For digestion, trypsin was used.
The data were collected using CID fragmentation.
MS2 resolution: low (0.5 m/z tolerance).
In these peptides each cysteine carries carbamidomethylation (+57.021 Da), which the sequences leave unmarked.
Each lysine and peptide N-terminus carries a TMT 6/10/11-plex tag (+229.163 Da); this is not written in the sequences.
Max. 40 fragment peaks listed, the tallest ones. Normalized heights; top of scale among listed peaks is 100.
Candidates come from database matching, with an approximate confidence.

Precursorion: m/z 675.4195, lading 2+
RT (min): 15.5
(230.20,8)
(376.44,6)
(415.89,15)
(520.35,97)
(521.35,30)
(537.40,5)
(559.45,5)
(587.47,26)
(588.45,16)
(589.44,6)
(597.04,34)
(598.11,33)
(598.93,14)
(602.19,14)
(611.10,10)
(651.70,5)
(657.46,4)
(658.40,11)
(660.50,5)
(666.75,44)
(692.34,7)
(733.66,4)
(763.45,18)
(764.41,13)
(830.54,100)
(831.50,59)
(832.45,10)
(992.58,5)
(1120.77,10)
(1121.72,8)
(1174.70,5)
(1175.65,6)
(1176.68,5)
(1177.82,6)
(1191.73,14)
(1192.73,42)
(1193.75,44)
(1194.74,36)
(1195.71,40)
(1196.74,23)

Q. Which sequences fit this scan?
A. KAGDGSK
Estimated probability: 0.90

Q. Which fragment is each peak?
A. 376.44: y1; 415.89: b4++; 520.35: y3; 521.35: y3 13C; 559.45: a1; 587.47: b1; 658.40: b2; 666.75: precursor-H2O++; 692.34: y5; 763.45: y6; 830.54: b4; 831.50: b4 13C

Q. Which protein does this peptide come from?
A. F-actin-capping protein subunit beta (CAPZB, P47756), residues 136 to 142.